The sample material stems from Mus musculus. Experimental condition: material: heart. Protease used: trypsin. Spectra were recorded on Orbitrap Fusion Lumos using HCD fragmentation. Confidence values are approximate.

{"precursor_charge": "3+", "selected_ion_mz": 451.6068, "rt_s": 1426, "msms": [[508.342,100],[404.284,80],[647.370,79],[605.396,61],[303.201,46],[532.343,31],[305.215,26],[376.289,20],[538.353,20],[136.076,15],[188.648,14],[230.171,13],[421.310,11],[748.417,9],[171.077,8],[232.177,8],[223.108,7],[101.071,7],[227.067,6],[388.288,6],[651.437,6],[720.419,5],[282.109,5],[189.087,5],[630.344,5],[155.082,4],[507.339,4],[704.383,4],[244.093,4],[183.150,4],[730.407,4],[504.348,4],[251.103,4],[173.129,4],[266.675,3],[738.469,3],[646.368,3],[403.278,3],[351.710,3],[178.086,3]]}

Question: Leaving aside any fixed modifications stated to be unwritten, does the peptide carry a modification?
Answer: Yes, report a TMTpro tag on the N-terminus and a TMTpro tag on K7.

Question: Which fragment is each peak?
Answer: 508.34 (y_2); 404.28 (b_1); 647.37 (b_3); 605.40 (y_3); 303.20 (y_3++); 532.34 (b_2); 305.22 (intact tag); 376.29 (a_1); 748.42 (b_4); 101.07 (imm. Q); 720.42 (a_4); 630.34 (b_3-NH3); 155.08 (PG internal); 244.09 (QD internal); 730.41 (b_4-H2O); 504.35 (a_2)

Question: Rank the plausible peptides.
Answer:
  (tmtpro)-VQDTPGK(tmtpro), 0.99

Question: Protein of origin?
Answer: Titin (Ttn, A2ASS6), residues 29837 to 29843.